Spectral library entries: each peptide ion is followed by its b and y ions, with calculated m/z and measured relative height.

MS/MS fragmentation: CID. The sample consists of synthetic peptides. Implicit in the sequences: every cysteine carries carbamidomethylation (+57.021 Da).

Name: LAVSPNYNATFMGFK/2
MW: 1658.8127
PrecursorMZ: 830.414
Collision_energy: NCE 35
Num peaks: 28
284.197 4 b3
351.203 8 y3
371.229 11 b4
482.243 8 y4
539.755 1 y9++
582.325 2 b6
596.776 3 y10++
629.312 7 y5
645.303 97 y11++
688.819 89 y12++
730.359 14 y6
738.353 29 y13++
745.388 3 b7
773.872 7 y14++
801.396 8 y7
859.431 1 b8
915.439 16 y8
930.468 13 b9
1031.516 3 b10
1078.503 8 y9
1178.584 3 b11
1192.546 6 y10
1289.598 100 y11
1309.625 5 b12
1366.646 2 b13
1376.630 39 y12
1475.699 4 y13
1513.714 4 b14

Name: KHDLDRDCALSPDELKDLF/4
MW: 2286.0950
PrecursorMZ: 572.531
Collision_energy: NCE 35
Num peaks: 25
166.086 2 y1
437.875 6 b11+++
470.226 1 b12+++
488.753 16 y8++
508.568 11 b13+++
522.292 9 y4
532.269 4 y9++
551.583 15 b14+++
556.251 2 b9++
589.277 3 b15+++
612.793 9 b10++
631.976 1 b16+++
635.376 6 y5
636.312 2 y16+++
656.309 37 b11++
670.318 5 b17+++
708.013 100 b18+++
720.341 3 y18+++
762.349 8 b13++
764.419 5 y6
765.400 2 b6
826.870 11 b14++
879.446 1 y7
883.412 2 b15++
976.499 1 y8

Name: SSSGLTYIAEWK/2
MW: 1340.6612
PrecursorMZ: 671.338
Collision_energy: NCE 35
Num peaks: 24
175.071 3 b2
262.103 8 b3
319.125 6 b4
333.192 49 y2
405.213 4 y6++
432.209 16 b5
455.737 6 y7++
462.235 4 y3
512.279 12 y8++
533.272 75 y4
540.790 9 y9++
584.306 36 y10++
627.822 17 y11++
646.356 58 y5
696.320 11 b7
809.404 88 b8
880.441 33 b9
910.467 100 y7
1009.484 41 b10
1023.551 14 y8
1080.572 24 y9
1167.604 22 y10
1195.563 16 b11
1254.636 1 y11

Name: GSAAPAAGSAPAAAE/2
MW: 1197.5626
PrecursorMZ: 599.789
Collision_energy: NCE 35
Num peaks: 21
216.098 3 b3
219.098 9 y2
287.135 26 b4
290.135 4 y3
384.188 2 b5
455.225 13 b6
458.225 50 y5
526.262 100 b7
529.262 30 y6
583.283 9 b8
616.294 8 y7
670.315 30 b9
673.315 87 y8
741.353 43 b10
744.352 15 y9
815.389 3 y10
909.442 8 b12
912.442 97 y11
980.480 28 b13
983.479 7 y12
1051.517 26 b14

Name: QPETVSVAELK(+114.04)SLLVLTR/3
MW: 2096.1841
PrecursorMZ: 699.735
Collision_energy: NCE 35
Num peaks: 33
276.167 28 y2
301.205 1 y5++
357.747 2 y6++
389.251 51 y3
401.263 1 y7++
456.209 1 b4
488.319 81 y4
522.332 39 y8++
555.277 2 b5
578.874 17 y9++
601.403 100 y5
642.309 2 b6
643.396 18 y10++
678.914 44 y11++
714.487 22 y6
728.448 14 y12++
741.378 3 b7
748.901 1 b13++
771.964 95 y13++
801.519 62 y7
805.443 1 b14++
812.415 7 b8
821.499 40 y14++
854.978 2 b15++
872.022 12 y15++
911.520 3 b16++
936.544 14 y16++
941.457 78 b9
962.044 2 b17++
985.070 2 y17++
1043.657 9 y8
1054.542 6 b10
1156.741 4 y9

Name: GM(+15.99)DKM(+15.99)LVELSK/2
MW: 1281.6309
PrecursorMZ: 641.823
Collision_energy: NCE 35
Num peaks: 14
234.145 33 y2
347.229 100 y3
476.271 100 y4
482.281 67 y8++
539.794 67 y9++
575.340 67 y5
613.312 100 y10++
688.424 67 y6
807.374 67 b7
835.459 100 y7
936.417 67 b8
1049.501 100 b9
1078.581 33 y9
1136.533 67 b10

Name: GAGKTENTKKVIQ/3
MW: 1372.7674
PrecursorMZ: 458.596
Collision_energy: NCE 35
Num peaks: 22
147.076 8 y1
186.087 4 b3
260.160 3 y2
314.182 1 b4
358.737 4 y6++
380.185 1 b8++
415.758 52 y7++
444.233 3 b9++
480.280 1 y8++
487.324 5 y4
508.280 5 b10++
530.803 18 y9++
544.273 7 b6
557.814 10 b11++
594.851 7 y10++
614.356 100 b12++
615.419 23 y5
623.362 40 y11++
658.315 2 b7
658.880 2 y12++
716.466 1 y6
759.363 2 b8

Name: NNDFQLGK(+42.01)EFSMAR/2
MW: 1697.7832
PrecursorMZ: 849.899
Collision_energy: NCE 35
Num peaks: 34
246.156 4 y2
344.120 10 b3
377.197 10 y3
455.726 1 y7++
464.229 24 y4
480.233 3 b8++
491.188 8 b4
540.779 2 y9++
544.754 4 b9++
604.808 3 y10++
611.297 28 y5
618.288 3 b10++
619.247 9 b5
661.804 4 b11++
678.342 10 y11++
727.324 5 b12++
732.331 27 b6
735.856 8 y12++
740.340 43 y6
762.843 2 b13++
789.353 9 b7
792.877 9 y13++
910.445 24 y7
959.458 13 b8
967.467 100 y8
1080.551 59 y9
1088.501 11 b9
1208.609 29 y10
1235.569 12 b10
1322.601 6 b11
1355.678 18 y11
1453.642 7 b12
1470.705 7 y12
1524.679 8 b13

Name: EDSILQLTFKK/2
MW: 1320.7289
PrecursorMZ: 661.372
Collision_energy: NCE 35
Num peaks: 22
245.077 3 b2
275.208 6 y2
332.109 8 b3
422.276 17 y3
439.279 9 y7++
445.193 7 b4
495.821 7 y8++
523.324 38 y4
539.337 91 y9++
558.277 6 b5
588.319 2 b10++
596.850 35 y10++
636.408 43 y5
686.336 5 b6
764.466 63 y6
799.420 7 b7
877.551 100 y7
900.467 5 b8
990.635 13 y8
1047.536 5 b9
1077.667 11 y9
1175.631 8 b10

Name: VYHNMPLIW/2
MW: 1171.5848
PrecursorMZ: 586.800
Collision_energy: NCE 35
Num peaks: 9
205.097 34 y1
318.181 13 y2
428.213 3 b7++
455.734 2 y7++
484.755 40 b8++
528.318 18 y4
645.281 17 b5
855.418 21 b7
968.502 100 b8

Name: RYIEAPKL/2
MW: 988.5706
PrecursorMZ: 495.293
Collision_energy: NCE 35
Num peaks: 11
260.197 5 y2
317.171 1 b5++
357.250 17 y3
365.698 2 b6++
428.287 12 y4
429.745 4 b7++
433.256 3 b3
562.298 29 b4
633.336 100 b5
730.388 6 b6
858.483 5 b7

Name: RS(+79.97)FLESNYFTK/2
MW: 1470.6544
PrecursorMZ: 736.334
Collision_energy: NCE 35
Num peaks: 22
248.160 44 y2
324.107 39 b2
395.229 48 y3
400.671 2 b6++
444.709 2 y7++
539.224 14 b8++
558.292 36 y4
584.259 39 b4
658.284 3 y10++
663.282 16 b10++
672.335 29 y5
713.302 89 b5
759.367 100 y6
800.334 8 b6
888.410 50 y7
914.377 25 b7
1001.494 30 y8
1077.440 40 b8
1148.562 61 y9
1224.509 32 b9
1315.561 7 y10
1325.556 11 b10

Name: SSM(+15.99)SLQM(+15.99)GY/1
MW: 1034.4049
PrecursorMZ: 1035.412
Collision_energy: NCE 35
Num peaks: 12
322.107 2 b3
386.138 11 y3
409.139 2 b4
514.197 74 y4
522.223 18 b5
627.281 19 y5
650.281 44 b6
714.313 36 y6
797.317 100 b7
854.338 49 b8
861.348 41 y7
948.380 2 y8